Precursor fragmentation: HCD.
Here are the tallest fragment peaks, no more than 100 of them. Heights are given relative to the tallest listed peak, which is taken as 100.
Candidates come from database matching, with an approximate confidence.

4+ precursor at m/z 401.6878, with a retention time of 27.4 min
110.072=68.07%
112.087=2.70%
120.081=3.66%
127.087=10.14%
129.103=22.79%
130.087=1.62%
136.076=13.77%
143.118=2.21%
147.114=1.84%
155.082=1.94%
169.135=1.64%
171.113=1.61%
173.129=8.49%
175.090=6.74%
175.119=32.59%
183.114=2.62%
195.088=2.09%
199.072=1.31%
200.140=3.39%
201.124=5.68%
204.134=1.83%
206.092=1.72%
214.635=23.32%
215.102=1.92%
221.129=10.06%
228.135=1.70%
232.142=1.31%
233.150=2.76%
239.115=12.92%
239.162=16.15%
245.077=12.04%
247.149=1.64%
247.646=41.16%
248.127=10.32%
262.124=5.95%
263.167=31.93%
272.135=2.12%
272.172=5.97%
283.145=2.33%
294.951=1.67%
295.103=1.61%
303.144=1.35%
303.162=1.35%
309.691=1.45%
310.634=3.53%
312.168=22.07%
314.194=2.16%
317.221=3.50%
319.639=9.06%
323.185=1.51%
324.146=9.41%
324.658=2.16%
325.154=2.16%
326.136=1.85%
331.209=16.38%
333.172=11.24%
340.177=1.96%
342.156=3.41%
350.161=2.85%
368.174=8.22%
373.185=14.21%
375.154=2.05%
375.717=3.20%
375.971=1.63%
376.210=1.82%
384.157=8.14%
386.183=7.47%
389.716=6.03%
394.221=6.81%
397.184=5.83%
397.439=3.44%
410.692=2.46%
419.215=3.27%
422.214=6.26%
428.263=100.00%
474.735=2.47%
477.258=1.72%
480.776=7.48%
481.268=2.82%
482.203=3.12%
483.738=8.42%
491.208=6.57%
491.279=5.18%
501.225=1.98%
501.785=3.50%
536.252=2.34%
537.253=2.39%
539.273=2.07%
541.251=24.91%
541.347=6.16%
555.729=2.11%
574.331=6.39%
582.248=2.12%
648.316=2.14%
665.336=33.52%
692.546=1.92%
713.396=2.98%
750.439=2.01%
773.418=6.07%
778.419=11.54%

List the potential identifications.
HTFHDEVDEYRR (prob. 99%)

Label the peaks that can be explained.
110.072 = imm H | 112.087 = imm R-NH3 | 120.081 = imm F | 136.076 = imm Y | 175.119 = y1 | 239.115 = b2 | 247.646 = y3(2+) | 262.124 = b4(2+) | 303.162 = y4-H2O(2+) | 310.634 = b5-H2O(2+) | 312.168 = y4(2+) | 314.194 = y2-NH3 | 319.639 = b5(2+) | 368.174 = b3-H2O | 375.154 = b6-H2O(2+) | 384.157 = b6(2+) | 386.183 = b3 | 397.184 = prec-H2O(4+) | 419.215 = y6(2+) | 474.735 = y7-H2O(2+) | 477.258 = y3-NH3 | 482.203 = b8-H2O(2+) | 483.738 = y7(2+) | 491.208 = b8(2+) | 541.251 = y8(2+) | 555.729 = b9(2+)

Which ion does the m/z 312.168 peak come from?
The signal at m/z 312.168 corresponds to y4(2+), namely the last 4 residues (EYRR), charge 2+.